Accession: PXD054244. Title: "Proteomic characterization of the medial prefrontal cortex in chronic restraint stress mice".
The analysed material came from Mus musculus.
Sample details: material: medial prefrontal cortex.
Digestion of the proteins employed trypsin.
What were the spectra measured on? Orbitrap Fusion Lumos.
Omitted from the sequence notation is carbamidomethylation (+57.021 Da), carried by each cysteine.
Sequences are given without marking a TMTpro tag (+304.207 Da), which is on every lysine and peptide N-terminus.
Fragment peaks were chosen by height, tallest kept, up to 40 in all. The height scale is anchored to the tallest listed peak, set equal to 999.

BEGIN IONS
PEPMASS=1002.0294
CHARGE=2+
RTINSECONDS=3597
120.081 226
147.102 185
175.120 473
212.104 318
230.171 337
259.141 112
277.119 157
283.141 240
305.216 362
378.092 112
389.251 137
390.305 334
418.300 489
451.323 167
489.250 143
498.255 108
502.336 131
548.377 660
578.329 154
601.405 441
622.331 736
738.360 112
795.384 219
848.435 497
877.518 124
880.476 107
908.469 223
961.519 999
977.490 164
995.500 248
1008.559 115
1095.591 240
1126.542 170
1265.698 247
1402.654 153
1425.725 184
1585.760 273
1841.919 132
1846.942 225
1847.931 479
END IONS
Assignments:
| m/z | ion |
|---|---|
| 120.081 | immonium F |
| 175.120 | y1 |
| 259.141 | y2-NH3 |
| 277.119 | int(FE) |
| 305.216 | tag ion |
| 378.092 | int(CCG) |
| 389.251 | y3 |
| 390.305 | a1 |
| 418.300 | b1 |
| 502.336 | y4 |
| 578.329 | b2 |
| 601.405 | y5 |
| 738.360 | b3 |
| 795.384 | b4 |
| 877.518 | y7 |
| 880.476 | a5 |
| 908.469 | b5 |
| 977.490 | b6-H2O |
| 995.500 | b6 |
| 1008.559 | y8 |
| 1095.591 | y9 |
| 1126.542 | b7 |
| 1265.698 | y11 |
| 1402.654 | b9 |
| 1425.725 | y12 |
| 1585.760 | y13 |
Peptide: LCCGLSMFEVILTR
Probability: 0.99
Modifications: only the fixed ones
Molecular formula: C81[13C]7H148N20[15N]2O24S3
Monoisotopic mass: 2002.0375 Da
Precursor error: +3.4 ppm
Cleavages seen: 11 of 13
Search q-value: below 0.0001
Precursor neutral mass: 2002.044 Da
Order taken from the database: F8-E9, L12-T13